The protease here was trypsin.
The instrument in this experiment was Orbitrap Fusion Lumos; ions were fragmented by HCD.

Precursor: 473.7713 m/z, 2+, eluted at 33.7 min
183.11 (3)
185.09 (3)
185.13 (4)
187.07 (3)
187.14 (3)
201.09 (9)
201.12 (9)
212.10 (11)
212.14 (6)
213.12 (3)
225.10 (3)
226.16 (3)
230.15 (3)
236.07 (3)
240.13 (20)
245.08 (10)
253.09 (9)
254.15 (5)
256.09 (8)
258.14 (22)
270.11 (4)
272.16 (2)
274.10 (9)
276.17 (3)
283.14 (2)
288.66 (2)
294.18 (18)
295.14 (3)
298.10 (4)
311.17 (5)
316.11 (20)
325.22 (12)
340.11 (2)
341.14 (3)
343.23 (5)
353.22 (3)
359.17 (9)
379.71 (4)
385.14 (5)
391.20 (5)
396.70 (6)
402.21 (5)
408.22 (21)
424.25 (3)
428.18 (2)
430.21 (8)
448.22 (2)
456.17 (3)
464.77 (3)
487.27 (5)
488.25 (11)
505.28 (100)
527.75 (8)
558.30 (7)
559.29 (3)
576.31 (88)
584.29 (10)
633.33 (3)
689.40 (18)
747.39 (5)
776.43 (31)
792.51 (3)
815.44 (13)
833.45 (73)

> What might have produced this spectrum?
{"LGSIAPNFK": "99%"}

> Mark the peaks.
183.11 → int(SI-H2O)
185.13 → int(IA)
201.12 → int(SI)
212.10 → int(PN)
230.15 → a_3
240.13 → b_3-H2O
254.15 → int(SIA-H2O)
258.14 → b_3
272.16 → int(SIA)
276.17 → y_2-H2O
283.14 → int(APN)
288.66 → y_5++
294.18 → y_2
353.22 → b_4-H2O
359.17 → int(PNF)
379.71 → y_7-H2O++
391.20 → y_3-NH3
408.22 → y_3
424.25 → b_5-H2O
430.21 → int(APNF)
464.77 → prec-H2O++
487.27 → y_4-H2O
488.25 → y_4-NH3
505.28 → y_4
559.29 → y_5-NH3
576.31 → y_5
689.40 → y_6
776.43 → y_7
815.44 → y_8-H2O
833.45 → y_8

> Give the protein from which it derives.
Putative mitochondrial peroxiredoxin prx1 protein (CTHT_0047710, G0SAT5, Chaetomium thermophilum), residues 12 to 20.

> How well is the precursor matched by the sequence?
The theoretical value, m/z 473.7715, yields a relative error of -0.3 ppm.